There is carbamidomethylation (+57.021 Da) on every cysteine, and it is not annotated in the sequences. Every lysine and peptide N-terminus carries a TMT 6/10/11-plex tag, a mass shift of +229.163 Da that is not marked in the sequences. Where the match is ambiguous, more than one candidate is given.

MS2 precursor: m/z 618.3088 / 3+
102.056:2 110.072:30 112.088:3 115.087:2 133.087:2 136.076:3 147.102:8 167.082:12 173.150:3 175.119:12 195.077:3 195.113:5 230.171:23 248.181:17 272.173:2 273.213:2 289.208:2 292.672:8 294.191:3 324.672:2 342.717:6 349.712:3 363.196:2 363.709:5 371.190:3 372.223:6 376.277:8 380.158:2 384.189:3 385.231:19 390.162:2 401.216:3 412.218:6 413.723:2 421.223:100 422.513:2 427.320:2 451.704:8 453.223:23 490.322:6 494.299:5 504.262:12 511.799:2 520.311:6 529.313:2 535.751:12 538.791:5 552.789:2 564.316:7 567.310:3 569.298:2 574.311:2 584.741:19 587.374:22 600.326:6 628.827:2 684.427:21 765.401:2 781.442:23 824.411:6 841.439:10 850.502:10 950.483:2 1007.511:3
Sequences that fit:
  M[Oxidation]RDAADPS[Phospho]PPNK, very strong
Mods: oxidation on M1 and phosphorylation on S8
Precursor mass error: +4.8 ppm
Assigned peaks: {"immonium R-NH3": 112.088, "whole tag": 230.171, "y3^2": 294.191, "b3^2": 324.672, "y4^2": 342.717, "y1": 376.277, "b6^2": 453.223, "y2": 490.322, "y3": 587.374, "y4": 684.427, "b6-CH4SO": 841.439, "y6-H3PO4": 850.502}

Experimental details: This one is from Mus musculus. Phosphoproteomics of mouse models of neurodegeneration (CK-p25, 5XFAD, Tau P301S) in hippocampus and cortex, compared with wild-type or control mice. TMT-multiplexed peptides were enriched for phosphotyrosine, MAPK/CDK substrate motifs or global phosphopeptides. Recorded for this sample: method: TMT labelled, phosphopeptide enrichment, LC-MS/MS. The proteins underwent trypsin digestion. How were the ions fragmented? By HCD.